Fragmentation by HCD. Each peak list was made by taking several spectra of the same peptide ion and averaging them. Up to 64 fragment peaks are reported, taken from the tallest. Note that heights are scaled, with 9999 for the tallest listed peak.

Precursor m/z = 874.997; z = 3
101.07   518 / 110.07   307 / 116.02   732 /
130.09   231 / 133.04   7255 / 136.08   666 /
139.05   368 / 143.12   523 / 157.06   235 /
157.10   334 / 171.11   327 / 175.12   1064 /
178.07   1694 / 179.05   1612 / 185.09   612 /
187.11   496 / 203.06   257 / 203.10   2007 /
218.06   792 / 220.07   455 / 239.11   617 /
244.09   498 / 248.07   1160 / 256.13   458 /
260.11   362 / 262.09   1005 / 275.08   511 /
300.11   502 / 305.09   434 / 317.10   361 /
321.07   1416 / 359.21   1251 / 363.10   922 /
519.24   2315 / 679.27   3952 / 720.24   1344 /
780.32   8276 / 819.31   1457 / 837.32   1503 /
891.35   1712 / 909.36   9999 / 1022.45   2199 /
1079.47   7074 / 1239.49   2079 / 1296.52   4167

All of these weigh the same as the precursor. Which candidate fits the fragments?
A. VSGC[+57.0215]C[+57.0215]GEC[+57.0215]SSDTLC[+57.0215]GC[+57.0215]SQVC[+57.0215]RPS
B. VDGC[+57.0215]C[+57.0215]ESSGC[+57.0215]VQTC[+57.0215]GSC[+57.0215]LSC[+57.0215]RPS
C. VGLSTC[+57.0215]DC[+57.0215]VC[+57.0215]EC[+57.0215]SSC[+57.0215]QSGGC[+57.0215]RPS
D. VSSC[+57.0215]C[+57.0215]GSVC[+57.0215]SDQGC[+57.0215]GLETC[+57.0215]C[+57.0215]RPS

Answer: D (VSSC[+57.0215]C[+57.0215]GSVC[+57.0215]SDQGC[+57.0215]GLETC[+57.0215]C[+57.0215]RPS).

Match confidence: near certain, 99%
Explained peaks: 203.10 is y2; 359.21 is y3; 519.24 is y4; 679.27 is y5; 780.32 is y6; 909.36 is y7; 1022.45 is y8; 1079.47 is y9; 1239.49 is y10; 1296.52 is y11; 187.11 is b2; 837.32 is b8; 185.09 is y2-H2O; 891.35 is y7-H2O; 256.13 is b3-H2O; 720.24 is b7-H2O; 819.31 is b8-H2O; 143.12 is internal GL-CO; 171.11 is internal GL; 203.06 is internal SD; 218.06 is internal C[+57.0215]G; 220.07 is internal SC[+57.0215]-CO; 244.09 is internal DQ; 248.07 is internal SC[+57.0215]; 260.11 is internal VC[+57.0215]; 262.09 is internal TC[+57.0215]; 305.09 is internal C[+57.0215]GS; 321.07 is internal C[+57.0215]C[+57.0215]; 363.10 is internal C[+57.0215]SD; 101.07 is imm. Q; 133.04 is imm. C(cam)